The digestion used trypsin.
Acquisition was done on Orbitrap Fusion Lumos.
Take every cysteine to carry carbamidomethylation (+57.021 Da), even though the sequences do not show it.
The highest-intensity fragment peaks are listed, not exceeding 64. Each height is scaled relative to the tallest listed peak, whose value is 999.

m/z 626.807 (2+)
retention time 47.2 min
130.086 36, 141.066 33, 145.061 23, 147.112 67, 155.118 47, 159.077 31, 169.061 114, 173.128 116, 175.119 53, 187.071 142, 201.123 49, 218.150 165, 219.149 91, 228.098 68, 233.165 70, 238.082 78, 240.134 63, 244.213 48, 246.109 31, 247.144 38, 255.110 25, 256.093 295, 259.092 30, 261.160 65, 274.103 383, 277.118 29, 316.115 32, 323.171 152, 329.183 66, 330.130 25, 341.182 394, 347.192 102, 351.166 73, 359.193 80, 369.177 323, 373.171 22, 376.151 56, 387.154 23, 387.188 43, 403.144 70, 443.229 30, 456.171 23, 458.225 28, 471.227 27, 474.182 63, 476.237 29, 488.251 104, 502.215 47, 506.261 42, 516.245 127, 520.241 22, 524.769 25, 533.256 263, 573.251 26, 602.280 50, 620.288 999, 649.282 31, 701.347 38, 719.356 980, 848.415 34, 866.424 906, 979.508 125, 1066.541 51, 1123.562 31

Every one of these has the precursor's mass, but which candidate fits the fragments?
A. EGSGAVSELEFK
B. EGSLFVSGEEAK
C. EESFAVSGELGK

Candidate B.

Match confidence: very strong
Fragment assignments:
- y1-NH3, 130.086
- internal GS, 145.061
- y1, 147.112
- a2, 159.077
- b2-H2O, 169.061
- b2, 187.071
- y2-NH3, 201.123
- y2, 218.150
- internal FV-CO, 219.149
- internal LF-CO, 233.165
- a3, 246.109
- internal FV, 247.144
- b3-H2O, 256.093
- internal EE, 259.092
- internal LF, 261.160
- b3, 274.103
- internal GEE, 316.115
- y3-H2O, 329.183
- internal EEA, 330.130
- y3, 347.192
- a4, 359.193
- b4-H2O, 369.177
- internal VSGE, 373.171
- b4, 387.188
- internal SGEE, 403.144
- y4-H2O, 458.225
- y4, 476.237
- b5-H2O, 516.245
- y10-H2O++, 524.769
- y5, 533.256
- y6-H2O, 602.280
- y6, 620.288
- y7-H2O, 701.347
- y7, 719.356
- y8-H2O, 848.415
- y8, 866.424
- y9, 979.508
- y10, 1066.541
- y11, 1123.562